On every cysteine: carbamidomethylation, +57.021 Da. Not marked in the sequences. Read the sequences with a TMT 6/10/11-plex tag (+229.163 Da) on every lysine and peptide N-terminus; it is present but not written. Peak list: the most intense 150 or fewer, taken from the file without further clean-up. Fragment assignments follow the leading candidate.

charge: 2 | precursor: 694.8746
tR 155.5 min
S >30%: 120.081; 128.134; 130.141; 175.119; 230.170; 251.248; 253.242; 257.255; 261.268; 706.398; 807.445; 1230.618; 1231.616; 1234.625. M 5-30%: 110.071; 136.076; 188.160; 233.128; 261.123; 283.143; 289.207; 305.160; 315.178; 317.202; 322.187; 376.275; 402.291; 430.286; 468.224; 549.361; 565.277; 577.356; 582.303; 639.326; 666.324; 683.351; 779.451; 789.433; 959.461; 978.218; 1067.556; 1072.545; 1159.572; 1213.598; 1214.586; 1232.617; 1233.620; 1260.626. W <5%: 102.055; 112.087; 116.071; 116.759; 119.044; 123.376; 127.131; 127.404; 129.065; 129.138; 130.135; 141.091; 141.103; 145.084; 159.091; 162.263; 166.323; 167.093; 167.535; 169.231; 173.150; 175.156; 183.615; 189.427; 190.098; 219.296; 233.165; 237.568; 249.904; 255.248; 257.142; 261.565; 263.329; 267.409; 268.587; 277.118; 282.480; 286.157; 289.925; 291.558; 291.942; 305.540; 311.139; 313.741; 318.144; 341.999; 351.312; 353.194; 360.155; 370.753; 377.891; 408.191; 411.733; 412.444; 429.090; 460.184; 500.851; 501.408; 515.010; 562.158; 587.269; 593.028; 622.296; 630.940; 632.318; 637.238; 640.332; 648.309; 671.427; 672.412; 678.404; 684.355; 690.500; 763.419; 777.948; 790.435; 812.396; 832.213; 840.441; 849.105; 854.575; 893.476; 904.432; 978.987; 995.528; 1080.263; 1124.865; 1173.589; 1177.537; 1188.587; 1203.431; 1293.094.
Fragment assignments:
immonium E: 102.06
immonium R-NH3: 112.09
immonium F: 120.08
tag reporter: 127.13
tag reporter: 128.13
tag reporter: 129.14
tag reporter: 130.14
tag reporter: 130.14
immonium Y: 136.08
y1: 175.12
whole tag: 230.17
y4-NH3²⁺: 283.14
a1: 289.21
y2-NH3: 305.16
b1: 317.20
y2: 322.19
a2: 402.29
int PYF: 408.19
b2: 430.29
y3-NH3: 468.22
a3: 549.36
y4-NH3: 565.28
b3: 577.36
y4: 582.30
y5-NH3: 666.32
a4: 678.40
y5: 683.35
y5 iso1: 684.36
b4: 706.40
a5: 779.45
b5-H2O: 789.43
b5-H2O iso1: 790.44
b5: 807.45
y6: 812.40
y7: 959.46
b7: 1067.56
y8: 1072.55
Best hit: SLFETPYFR
Confidence: 99%
Mods: only the fixed ones
Calculated mass: 1387.7339 Da
Mass error: +0.5 ppm
Explained intensity: 43%
Organism: Mytilus galloprovincialis
Residues the ladder does not order: P6-Y7

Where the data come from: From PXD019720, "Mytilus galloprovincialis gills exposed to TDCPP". Species: Mytilus galloprovincialis. Conditions of this sample: run type: fraction series; material: gills; mixed conditions: control, solvent control (acetone) and TDCPP 10 µg/L at 7 and 28 days; extract: high pH reversed-phase peptide fraction; fraction: fraction 6. Digestion was done with trypsin. Instrument | LTQ Orbitrap Elite.